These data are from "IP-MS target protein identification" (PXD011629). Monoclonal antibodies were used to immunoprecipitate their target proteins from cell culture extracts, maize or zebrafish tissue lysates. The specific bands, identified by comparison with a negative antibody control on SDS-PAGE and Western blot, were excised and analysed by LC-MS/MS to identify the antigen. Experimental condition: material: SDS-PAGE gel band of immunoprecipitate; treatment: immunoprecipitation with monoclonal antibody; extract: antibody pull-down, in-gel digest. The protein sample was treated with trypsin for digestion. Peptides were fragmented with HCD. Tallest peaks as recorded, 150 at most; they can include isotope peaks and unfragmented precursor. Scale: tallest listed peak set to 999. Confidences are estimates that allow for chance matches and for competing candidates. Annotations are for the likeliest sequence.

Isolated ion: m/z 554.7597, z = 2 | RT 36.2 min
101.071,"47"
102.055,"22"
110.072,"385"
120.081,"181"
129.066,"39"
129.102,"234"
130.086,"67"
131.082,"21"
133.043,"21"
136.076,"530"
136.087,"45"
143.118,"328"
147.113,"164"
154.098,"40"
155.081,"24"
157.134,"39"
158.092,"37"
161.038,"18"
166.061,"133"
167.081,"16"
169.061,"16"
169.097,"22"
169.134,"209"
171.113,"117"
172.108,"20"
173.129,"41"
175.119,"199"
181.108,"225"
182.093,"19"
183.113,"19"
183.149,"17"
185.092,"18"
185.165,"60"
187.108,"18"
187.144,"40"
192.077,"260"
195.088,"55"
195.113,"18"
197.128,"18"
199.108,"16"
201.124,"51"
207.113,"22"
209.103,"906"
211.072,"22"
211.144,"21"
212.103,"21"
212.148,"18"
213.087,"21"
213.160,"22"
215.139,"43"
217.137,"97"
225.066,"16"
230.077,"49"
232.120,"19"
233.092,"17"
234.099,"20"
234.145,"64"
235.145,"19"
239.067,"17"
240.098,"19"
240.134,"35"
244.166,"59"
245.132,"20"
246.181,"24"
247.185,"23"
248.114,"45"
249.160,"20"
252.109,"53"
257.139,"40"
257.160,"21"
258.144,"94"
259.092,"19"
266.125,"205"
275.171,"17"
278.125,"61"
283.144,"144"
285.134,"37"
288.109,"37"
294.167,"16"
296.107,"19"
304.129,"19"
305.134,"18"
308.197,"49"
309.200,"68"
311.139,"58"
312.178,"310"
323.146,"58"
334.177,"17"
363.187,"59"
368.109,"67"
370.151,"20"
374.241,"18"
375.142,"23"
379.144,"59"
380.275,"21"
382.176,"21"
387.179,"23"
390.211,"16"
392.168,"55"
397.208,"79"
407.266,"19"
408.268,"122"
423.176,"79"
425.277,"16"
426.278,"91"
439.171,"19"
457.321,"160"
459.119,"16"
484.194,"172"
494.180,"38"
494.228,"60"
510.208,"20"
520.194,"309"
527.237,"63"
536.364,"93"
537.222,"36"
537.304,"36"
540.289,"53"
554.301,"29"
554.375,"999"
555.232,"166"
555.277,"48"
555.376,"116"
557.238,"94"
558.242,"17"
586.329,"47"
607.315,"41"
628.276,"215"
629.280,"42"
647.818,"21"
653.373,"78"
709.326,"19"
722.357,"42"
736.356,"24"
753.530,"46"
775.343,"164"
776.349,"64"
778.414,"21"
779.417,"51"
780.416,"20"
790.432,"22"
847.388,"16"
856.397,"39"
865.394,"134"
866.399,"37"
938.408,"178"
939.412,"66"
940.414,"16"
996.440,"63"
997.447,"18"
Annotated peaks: y1 (147.11), y2 (234.15), y3 (397.21), y4 (557.24), y5 (628.28), y6 (775.34), y7 (938.41), b2 (171.11), b3 (334.18), y1-H2O (129.10), y1-NH3 (130.09), a2 (143.12), internal-FAC[Carbamidomethyl] (379.14), internal-YFA (382.18), imm(F) (120.08), imm(C(cam)) (133.04), imm(Y) (136.08), y4+i (558.24), y5+i (629.28), y6+i (776.35), y7+i (939.41), y7+2i (940.41)
Best candidate: AVYFAC[Carbamidomethyl]YSK
Certainty: 99%
Elemental formula: C52H73N11O14S
Matched intensity: 23%
Cleavages seen: 7 of 8
Protein's organism: Homo sapiens